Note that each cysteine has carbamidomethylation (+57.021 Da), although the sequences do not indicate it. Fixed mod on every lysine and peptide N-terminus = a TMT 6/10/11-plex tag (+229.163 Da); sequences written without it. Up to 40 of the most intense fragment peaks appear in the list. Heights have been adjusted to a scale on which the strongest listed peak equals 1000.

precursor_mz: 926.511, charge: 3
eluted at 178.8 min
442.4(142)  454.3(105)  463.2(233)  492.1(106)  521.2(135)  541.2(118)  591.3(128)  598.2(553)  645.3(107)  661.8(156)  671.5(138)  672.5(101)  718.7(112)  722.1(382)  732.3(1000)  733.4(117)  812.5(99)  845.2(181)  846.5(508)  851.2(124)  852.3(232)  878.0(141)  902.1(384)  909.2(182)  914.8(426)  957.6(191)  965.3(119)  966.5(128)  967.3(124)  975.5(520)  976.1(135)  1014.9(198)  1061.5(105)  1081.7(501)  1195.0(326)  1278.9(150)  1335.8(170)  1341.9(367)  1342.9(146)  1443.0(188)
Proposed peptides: {"VLPGDTLGVLFTGW(kyn)LENPDGSK": "90%"}
PTMs: oxidation to kynurenine on W14; Theoretical neutral mass: 2776.5053 Da; Matched intensity: 71%; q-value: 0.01; From protein: peptidylprolyl isomerase (PAPYR_10369, A0ABQ8UDE8); Position in protein: 188-209; Organism: Paratrimastix pyriformis; Order taken from the database: V1-L2, P3-T6, L7-V9, W14-L15, P18-G20, S21-K22
Peaks accounted for: y2 = 463.2; y5 = 732.3; y6 = 846.5; y7 = 975.5; y9 = 1278.9; y10 = 1335.8; y11^2 = 718.7; b2 = 442.4; b6 = 812.5; b9 = 1081.7; b10 = 1195.0; b10^2 = 598.2; b11 = 1341.9; b11^2 = 671.5; b12 = 1443.0; b12^2 = 722.1; b15^2 = 902.1; b16^2 = 966.5; b17-18^2 = 1014.9; y7-18 or b16-18^2 = 957.6; y5 iso1 = 733.4; b11 iso1 = 1342.9

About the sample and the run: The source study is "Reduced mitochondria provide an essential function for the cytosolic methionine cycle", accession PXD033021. Species sampled: Paratrimastix pyriformis. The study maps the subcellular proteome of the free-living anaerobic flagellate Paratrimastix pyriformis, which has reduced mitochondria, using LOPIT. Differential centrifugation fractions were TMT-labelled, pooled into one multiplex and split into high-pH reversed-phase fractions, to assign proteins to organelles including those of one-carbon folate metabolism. Recorded for this sample: material: cells; tmt channels: differential centrifugation subcellular fractions (LOPIT). Protease: trypsin. Acquired on Orbitrap Fusion with CID. Expect fragment mass errors of up to 0.5 m/z.